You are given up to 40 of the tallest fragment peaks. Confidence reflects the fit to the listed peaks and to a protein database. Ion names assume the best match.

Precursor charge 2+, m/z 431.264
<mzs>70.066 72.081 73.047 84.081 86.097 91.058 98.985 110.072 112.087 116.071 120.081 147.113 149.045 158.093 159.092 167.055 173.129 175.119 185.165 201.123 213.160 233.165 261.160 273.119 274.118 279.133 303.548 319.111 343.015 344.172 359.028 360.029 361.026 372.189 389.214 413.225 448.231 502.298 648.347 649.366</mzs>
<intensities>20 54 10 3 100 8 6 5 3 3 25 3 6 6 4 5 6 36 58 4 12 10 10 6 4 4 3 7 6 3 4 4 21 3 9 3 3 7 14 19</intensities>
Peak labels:
86.097  imm. L/I
185.165  a2
72.081  imm. V
175.119  y1
120.081  imm. F
649.366  y5
213.160  b2
261.160  int IF
233.165  int IF-CO
389.214  y3
502.298  y4
158.093  y1-NH3
273.119  y2-NH3
112.087  imm. R-NH3
372.189  y3-NH3
Rank 1: VIFLVDR [very high]
Modifications: none
Explained intensity: 70%
Backbone bonds with an ion: 4 of 6
Source protein: Type I restriction enzyme SauMu50ORF195P endonuclease subunit (hsdR, Q99X26)
Location: 293-299
Protein's organism: Staphylococcus aureus
Precursor neutral mass: 860.513 Da

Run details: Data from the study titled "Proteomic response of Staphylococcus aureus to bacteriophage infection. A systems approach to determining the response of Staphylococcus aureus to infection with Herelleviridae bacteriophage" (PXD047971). Species: Staphylococcus aureus. The digesting enzyme was trypsin. Spectra were acquired on Q Exactive HF.